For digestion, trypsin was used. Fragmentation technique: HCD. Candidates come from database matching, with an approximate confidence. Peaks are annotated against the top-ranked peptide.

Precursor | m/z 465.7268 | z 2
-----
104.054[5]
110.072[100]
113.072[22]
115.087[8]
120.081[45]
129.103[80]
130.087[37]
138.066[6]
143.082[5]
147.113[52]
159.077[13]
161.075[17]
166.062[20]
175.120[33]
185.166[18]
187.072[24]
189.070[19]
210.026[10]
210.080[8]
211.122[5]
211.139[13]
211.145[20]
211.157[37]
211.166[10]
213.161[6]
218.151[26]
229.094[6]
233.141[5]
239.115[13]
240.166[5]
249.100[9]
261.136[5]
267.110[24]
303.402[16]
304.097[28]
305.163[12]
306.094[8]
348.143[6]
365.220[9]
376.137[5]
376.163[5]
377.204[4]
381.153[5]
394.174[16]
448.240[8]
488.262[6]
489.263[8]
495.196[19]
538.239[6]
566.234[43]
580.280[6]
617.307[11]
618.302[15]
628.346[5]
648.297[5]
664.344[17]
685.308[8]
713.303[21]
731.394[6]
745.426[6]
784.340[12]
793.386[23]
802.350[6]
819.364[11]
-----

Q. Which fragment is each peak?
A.
* 110.072 = H immonium
* 120.081 = F immonium
* 129.103 = y1-H2O
* 130.087 = y1-NH3
* 147.113 = y1
* 218.151 = y2
* 229.094 = int NN
* 239.115 = a2
* 249.100 = b2-H2O
* 267.110 = b2
* 365.220 = y3
* 381.153 = b3
* 495.196 = b4
* 538.239 = a5
* 566.234 = b5
* 664.344 = y6
* 685.308 = a6
* 713.303 = b6
* 784.340 = b7
* 793.386 = y7

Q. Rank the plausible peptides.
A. HENNAFAK (0.99)